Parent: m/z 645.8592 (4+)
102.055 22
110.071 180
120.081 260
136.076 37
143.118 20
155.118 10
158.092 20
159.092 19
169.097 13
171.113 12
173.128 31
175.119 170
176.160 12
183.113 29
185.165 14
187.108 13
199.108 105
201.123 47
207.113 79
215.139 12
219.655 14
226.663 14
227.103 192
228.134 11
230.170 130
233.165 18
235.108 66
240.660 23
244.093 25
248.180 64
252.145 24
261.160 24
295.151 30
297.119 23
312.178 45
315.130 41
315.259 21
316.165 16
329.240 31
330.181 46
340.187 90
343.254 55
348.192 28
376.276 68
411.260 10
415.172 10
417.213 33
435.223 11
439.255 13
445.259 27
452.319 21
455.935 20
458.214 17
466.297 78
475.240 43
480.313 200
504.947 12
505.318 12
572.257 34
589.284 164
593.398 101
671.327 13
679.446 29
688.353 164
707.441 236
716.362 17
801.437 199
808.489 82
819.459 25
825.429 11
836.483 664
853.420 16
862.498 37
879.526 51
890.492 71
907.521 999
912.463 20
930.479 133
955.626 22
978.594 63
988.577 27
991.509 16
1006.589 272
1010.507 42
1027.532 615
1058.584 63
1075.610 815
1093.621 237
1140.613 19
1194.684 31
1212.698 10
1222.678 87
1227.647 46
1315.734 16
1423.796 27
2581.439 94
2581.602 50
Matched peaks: 907.521 is b6, 1075.610 is b8-H2O, 836.483 is b5, 1027.532 is y8, 1006.589 is b7, 120.081 is immonium F, 1093.621 is b8, 707.441 is b4, 480.313 is b2, 801.437 is y6, 227.103 is internal PE, 110.071 is immonium H, 175.119 is y1, 589.284 is y4, 688.353 is y5, 930.479 is y7, 230.170 is whole tag, 199.108 is internal PE-CO, 593.398 is b3, 340.187 is internal LPE, 1222.678 is b9-H2O, 808.489 is a5, 207.113 is internal SF-CO, 890.492 is b14++, 235.108 is internal SF, 978.594 is a7, 343.254 is b1, 879.526 is a6, 201.123 is internal LS, 1227.647 is y10, 330.181 is internal SFL-H2O, 312.178 is y2, 475.240 is y3, 1010.507 is y8-NH3, 315.130 is internal NEA, 136.076 is immonium Y, 572.257 is y4-NH3, 173.128 is internal LS-CO, 679.446 is a4, 183.113 is internal LS-H2O, 348.192 is internal SFL, 445.259 is b6-H2O++, 988.577 is b7-H2O, 244.093 is internal NE, 819.459 is b5-NH3, 261.160 is internal FL, 297.119 is internal NEA-H2O, 240.660 is b2++, 102.055 is immonium E, 452.319 is a2, 315.259 is a1, 912.463 is y7-H2O, 143.118 is internal AV-CO, 158.092 is y1-NH3, 1140.613 is y9, 233.165 is internal FL-CO, 458.214 is y3-NH3, 716.362 is internal PELVNY, 671.327 is y5-NH3, 187.108 is internal VS, 439.255 is internal PELV, 169.097 is internal VS-H2O, 171.113 is internal AV, 228.134 is internal LN, 435.223 is internal SFLS, 411.260 is internal LSLP, 415.172 is internal NYH
Suggested sequence: [+229.1629]-LHLNEAVSFLSLPELVNYHR
P(correct): 99%
Also possible: none close
PTMs: a TMT 6/10/11-plex tag on the N-terminus; Chemical formula: C116[13C]4H187N30[15N]O32; Theoretical neutral mass: 2579.4063 Da; Share of listed intensity explained: 89%; Bonds covered: 18 of 19; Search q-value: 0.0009; Neutral mass: 2579.408 Da

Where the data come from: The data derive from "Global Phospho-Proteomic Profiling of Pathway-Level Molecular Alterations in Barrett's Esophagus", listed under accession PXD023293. Material from Homo sapiens was analysed. Experimental condition: material: esophageal biopsy; multiplexed: Barrett's esophagus, paired adjacent normal and non-Barrett's control biopsies. Proteins were proteolysed with trypsin. Note that the instrument was Q Exactive HF-X. Fragments with a clear isotope pattern were recalculated as singly charged ions.